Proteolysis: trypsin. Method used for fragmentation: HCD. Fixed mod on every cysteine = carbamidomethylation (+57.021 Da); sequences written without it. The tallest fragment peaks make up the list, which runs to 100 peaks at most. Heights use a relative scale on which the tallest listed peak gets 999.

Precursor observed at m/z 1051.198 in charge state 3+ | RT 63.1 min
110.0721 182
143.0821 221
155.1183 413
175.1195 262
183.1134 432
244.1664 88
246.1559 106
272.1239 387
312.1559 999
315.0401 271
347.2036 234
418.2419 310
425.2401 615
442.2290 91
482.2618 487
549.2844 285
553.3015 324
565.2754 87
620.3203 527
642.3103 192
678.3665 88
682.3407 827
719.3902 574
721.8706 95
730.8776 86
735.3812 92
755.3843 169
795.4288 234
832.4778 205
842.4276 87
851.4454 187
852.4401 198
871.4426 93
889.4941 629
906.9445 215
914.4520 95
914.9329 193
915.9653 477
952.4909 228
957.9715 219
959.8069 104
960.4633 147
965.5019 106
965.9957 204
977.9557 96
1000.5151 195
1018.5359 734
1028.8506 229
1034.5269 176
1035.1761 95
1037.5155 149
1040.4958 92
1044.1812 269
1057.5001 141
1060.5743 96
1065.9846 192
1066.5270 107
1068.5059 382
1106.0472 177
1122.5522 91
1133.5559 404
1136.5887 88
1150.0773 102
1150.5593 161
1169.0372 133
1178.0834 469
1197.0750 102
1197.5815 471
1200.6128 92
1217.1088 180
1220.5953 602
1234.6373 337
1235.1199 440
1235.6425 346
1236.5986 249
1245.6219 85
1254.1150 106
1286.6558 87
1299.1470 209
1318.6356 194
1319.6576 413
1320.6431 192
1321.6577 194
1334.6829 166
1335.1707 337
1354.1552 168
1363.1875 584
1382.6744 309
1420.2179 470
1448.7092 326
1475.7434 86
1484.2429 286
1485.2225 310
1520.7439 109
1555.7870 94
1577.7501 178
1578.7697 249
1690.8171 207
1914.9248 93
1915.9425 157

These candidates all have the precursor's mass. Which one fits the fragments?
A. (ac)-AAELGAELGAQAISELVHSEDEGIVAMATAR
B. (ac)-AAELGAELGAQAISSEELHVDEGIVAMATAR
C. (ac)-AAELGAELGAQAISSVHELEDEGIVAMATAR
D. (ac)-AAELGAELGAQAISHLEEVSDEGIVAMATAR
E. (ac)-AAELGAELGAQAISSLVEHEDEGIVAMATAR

Candidate D. b and y ions that find a matching peak: 21 for A, 22 for B, 21 for C, 27 for D and 21 for E.

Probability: 90%
Labelled peaks: y10+ at 1018.5359 | y9+ at 889.4941 | y12+ at 1220.5953 | y27++ at 1363.1875 | y7+ at 719.3902 | y6+ at 620.3203 | y23++ at 1178.0834 | y13+ at 1319.6576 | y11+ at 1133.5559 | y24++ at 1234.6373 | y14+ at 1448.7092 | y4+ at 418.2419 | y29++ at 1484.2429 | y5+ at 549.2844 | y1+ at 175.1195 | y3+ at 347.2036 | y18++ at 957.9715 | y25++ at 1299.1470 | y16+ at 1690.8171 | y8+ at 832.4778 | b17++ at 852.4401 | y10-H2O+ at 1000.5151 | imm. H at 110.0721 | b24++ at 1217.1088 | y15+ at 1577.7501 | y27-H2O++ at 1354.1552 | y26++ at 1334.6829 | y18+ isotope at 1915.9425 | y2+ at 246.1559 | y17++ at 914.4520 | y18+ at 1914.9248 | y29-NH3++ at 1475.7434